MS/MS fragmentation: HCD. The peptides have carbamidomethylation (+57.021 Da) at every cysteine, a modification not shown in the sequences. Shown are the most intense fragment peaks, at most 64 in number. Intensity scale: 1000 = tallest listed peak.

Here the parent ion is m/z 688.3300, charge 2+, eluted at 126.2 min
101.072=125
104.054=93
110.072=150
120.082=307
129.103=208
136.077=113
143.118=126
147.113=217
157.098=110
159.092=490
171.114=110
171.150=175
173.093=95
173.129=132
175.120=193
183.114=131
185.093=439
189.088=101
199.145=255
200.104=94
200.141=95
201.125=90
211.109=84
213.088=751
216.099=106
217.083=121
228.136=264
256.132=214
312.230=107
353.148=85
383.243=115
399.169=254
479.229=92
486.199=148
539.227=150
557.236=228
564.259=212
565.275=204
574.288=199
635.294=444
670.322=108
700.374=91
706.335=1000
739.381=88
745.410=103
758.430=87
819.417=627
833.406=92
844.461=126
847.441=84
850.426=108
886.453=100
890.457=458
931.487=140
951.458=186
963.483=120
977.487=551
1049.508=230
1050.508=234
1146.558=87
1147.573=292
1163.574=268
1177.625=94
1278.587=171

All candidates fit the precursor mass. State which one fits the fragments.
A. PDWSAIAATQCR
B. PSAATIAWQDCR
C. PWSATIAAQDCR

PDWSAIAATQCR, choice A.

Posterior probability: 99%
Annotation: y6 706.335 | b2 213.088 | y7 819.417 | y9 977.487 | Imm-W 159.092 | y8 890.457 | y5 635.294 | a2 185.093 | y10 1163.574 | b3 399.169 | b5 557.236 | y4 564.259 | y1 175.120 | y11 1278.587 | b5-H2O 539.227 | b4 486.199 | Imm-Q 101.072 | b6 670.322 | int AT 173.093